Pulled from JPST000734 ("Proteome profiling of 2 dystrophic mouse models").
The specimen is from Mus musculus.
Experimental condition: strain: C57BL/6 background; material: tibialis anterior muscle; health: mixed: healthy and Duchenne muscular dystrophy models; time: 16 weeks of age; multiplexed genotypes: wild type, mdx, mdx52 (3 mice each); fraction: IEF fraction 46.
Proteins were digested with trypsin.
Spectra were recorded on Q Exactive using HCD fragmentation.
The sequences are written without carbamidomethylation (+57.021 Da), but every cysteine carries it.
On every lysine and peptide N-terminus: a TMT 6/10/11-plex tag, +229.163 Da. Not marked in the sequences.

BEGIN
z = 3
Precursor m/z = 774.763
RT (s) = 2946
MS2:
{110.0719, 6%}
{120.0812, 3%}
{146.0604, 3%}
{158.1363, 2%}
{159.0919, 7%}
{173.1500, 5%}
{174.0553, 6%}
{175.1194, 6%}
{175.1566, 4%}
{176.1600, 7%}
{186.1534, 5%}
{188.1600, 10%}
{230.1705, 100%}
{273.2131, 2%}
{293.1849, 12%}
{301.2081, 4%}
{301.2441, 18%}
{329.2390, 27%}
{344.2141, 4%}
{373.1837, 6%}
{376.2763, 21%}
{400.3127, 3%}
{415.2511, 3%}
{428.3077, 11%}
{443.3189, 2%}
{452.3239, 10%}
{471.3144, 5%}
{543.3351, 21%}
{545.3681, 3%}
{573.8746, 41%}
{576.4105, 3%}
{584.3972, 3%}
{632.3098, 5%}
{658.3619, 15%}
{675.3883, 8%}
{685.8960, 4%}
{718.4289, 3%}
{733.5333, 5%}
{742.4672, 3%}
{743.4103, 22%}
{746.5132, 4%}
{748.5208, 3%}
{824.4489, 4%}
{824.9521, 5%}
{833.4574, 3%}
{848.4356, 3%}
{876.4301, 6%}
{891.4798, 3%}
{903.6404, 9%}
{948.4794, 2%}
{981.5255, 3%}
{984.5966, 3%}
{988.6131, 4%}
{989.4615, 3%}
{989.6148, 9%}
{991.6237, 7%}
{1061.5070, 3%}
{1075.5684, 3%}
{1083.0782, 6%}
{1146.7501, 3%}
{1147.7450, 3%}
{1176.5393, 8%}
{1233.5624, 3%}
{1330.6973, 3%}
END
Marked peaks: W immonium 159.0919, tag ion 230.1705, a1 301.2441, b1 329.2390, y1 376.2763, a2 400.3127, b2 428.3077, y4^2 452.3239, b3 543.3351, y5^2 545.3681, y6^2 573.8746, b4 658.3619, y2 733.5333, y10-NH3^2 824.4489, y10-NH3^2+i 824.9521, a5 848.4356, b5 876.4301, y4 903.6404, b7 1061.5070, y6 1146.7501, y6+i 1147.7450, b8 1176.5393, b9 1233.5624
First choice: VVDDW[Dioxidation]ANDGWGLKK (90%)
Modifications: dioxidation on W5 | Elemental formula: C97[13C]12H167N22[15N]3O30 | Explained intensity: 62% | Bonds covered: 11 of 13 | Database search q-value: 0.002 | Measured neutral mass: 2321.267 Da | Stretches of unproven order: A6-N7, G11-L12